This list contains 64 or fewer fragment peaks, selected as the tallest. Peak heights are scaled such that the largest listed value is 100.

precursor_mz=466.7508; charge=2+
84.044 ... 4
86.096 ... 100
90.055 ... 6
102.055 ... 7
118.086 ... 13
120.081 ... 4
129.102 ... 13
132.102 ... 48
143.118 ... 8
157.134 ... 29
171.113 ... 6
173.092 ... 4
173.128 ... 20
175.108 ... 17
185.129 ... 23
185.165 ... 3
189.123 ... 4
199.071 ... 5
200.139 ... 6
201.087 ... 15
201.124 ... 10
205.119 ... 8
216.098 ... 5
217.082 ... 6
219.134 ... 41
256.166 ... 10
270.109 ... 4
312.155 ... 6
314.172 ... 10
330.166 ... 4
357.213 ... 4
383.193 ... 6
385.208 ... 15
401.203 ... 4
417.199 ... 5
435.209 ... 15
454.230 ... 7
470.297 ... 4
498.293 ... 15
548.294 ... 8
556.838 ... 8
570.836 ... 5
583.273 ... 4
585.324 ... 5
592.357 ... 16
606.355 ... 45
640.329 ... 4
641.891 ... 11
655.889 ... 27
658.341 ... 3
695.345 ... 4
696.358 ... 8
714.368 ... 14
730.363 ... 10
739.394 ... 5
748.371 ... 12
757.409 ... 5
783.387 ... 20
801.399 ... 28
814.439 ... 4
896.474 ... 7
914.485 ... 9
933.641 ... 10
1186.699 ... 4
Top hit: ALAELSESL (99%)
PTMs: none
Theoretical neutral mass: 931.4862 Da
Precursor mass error: +0.9 ppm
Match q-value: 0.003
Protein's organism: Homo sapiens
Precursor neutral mass: 931.487 Da
Ions assigned:
84.044	immonium E-H2O
86.096	immonium L/I
102.055	immonium E
132.102	y1
157.134	a2
173.092	int(AE-CO)
185.129	b2
199.071	int(SE-H2O)
201.087	int(AE)
201.124	y2-H2O
217.082	int(SE)
219.134	y2
256.166	b3
314.172	int(LAE)
330.166	y3-H2O
357.213	a4
385.208	b4
401.203	int(AELS)
417.199	y4-H2O
435.209	y4
470.297	a5
498.293	b5
548.294	y5
585.324	b6
696.358	b7-H2O
714.368	b7
730.363	y7-H2O
748.371	y7
783.387	b8-H2O
801.399	b8

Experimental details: Origin (species): Homo sapiens. The sample: run type: fraction series; strain: SK-N-MC expressing HLA-A*02:01; material: cells; health: Ewing sarcoma; treatment: untreated; extract: HLA class I peptides (bb7.2 immunoprecipitation); fraction: 2. The peptides under study were measured in the absence of a protease digestion step. Data were collected on Orbitrap Fusion.